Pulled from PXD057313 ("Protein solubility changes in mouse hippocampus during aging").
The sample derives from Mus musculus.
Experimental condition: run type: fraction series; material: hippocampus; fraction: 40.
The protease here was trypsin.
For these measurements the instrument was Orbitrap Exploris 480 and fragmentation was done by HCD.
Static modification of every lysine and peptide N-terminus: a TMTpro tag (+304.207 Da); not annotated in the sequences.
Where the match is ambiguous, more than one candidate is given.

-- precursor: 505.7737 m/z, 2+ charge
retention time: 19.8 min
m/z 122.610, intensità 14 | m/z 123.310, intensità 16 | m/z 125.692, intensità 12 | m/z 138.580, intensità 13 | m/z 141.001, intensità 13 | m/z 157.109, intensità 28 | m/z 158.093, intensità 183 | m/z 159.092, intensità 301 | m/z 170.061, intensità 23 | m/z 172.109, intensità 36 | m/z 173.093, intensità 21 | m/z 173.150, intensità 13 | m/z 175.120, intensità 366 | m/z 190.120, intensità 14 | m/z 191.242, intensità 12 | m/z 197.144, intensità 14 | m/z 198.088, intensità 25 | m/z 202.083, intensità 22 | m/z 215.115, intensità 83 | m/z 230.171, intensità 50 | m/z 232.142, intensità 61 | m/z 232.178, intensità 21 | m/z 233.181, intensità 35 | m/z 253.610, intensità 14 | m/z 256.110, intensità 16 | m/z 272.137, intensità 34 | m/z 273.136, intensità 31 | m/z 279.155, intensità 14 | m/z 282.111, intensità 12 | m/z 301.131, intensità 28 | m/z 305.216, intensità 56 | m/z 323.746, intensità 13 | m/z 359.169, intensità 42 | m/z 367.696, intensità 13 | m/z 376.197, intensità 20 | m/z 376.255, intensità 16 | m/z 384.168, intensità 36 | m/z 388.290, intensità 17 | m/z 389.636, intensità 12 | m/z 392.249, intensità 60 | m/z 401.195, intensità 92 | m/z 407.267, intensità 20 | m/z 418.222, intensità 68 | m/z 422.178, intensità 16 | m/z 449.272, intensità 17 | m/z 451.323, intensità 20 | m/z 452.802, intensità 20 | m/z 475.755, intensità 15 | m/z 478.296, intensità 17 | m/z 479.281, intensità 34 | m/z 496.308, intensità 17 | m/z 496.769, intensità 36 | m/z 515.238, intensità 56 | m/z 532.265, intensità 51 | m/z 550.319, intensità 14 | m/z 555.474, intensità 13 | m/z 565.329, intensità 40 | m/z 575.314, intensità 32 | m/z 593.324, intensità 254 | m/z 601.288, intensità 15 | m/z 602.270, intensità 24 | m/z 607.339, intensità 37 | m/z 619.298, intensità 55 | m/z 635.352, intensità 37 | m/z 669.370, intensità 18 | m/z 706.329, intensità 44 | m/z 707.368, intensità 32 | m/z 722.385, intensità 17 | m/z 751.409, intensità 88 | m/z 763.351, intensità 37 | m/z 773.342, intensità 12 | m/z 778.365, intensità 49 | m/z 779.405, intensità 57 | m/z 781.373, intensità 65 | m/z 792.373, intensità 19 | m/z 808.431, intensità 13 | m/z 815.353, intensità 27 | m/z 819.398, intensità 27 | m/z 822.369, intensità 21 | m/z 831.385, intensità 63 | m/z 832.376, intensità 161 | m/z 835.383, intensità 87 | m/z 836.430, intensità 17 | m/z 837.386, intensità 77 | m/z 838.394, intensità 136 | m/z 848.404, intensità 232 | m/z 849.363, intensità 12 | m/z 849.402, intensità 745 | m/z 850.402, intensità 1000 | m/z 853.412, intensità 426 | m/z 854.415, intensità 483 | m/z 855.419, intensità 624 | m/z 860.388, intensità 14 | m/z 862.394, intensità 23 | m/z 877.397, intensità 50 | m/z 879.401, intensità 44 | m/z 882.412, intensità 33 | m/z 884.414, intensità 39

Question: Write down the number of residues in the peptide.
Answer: 7 residues.

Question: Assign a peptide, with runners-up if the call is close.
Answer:
1. SGWSGGR | good, 95%

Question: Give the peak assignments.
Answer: 157.109 [y1-H2O] | 158.093 [y1-NH3] | 159.092 [immonium W] | 175.120 [y1] | 215.115 [y2-NH3] | 232.142 [y2] | 272.137 [y3-NH3] | 305.216 [cleaved tag] | 359.169 [y4-NH3] | 376.197 [y4] | 392.249 [b1] | 449.272 [b2] | 496.769 [p-H2O++] | 601.288 [y6-H2O] | 602.270 [y6-NH3] | 619.298 [y6] | 635.352 [b3] | 722.385 [b4] | 751.409 [a5] | 779.405 [b5] | 808.431 [a6] | 836.430 [b6]

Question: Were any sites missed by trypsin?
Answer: No site was missed.

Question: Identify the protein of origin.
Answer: ATP-dependent RNA helicase DDX50 (Ddx50, Q99MJ9), residues 677 to 683.

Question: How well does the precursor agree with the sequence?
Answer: +6.2 ppm, based on a calculated m/z of 505.7706.

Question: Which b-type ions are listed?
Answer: b1, b2, b3, b4, b5 and b6.